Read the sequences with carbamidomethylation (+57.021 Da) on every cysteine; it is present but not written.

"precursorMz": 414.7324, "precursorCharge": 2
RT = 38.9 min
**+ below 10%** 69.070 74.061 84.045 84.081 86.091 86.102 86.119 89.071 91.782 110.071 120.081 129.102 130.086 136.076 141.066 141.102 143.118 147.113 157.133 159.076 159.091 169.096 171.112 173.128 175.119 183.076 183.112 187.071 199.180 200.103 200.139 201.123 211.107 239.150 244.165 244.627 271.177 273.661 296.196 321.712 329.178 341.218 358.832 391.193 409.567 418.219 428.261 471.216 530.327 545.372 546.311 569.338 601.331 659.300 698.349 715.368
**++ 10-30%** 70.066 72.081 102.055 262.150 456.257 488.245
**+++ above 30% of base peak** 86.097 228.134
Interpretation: INLPESR
Confidence in the match: firm, 99%
Chemical formula: C35H61N11O12
Monoisotopic mass: 827.4501 Da
Mass error: +0.2 ppm
Intensity explained: 60%
Bond coverage: 6 of 6
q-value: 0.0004
Precursor neutral mass: 827.450 Da
Order not shown by the fragments: none
Marked peaks:
  70.066 imm(P)
  84.045 imm(E-18)
  86.097 imm(L/I)
  102.055 imm(E)
  175.119 y1
  200.139 a2
  211.107 b2-17
  228.134 b2
  244.627 y4(2+)
  262.150 y2
  341.218 b3
  391.193 y3
  471.216 y4-17
  488.245 y4
  601.331 y5
  698.349 y6-17
  715.368 y6

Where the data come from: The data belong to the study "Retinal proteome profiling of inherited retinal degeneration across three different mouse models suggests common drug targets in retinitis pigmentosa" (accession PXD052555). The sample was obtained from Mus musculus. Experimental condition: material: retina; genotype: wild type; health: healthy; time: postnatal day 38; setting: dark rearing to postnatal day 28, then cyclic light rearing for 9 days; sex: male. The protease used was trypsin. The spectra come from Q Exactive, and fragmentation was by HCD.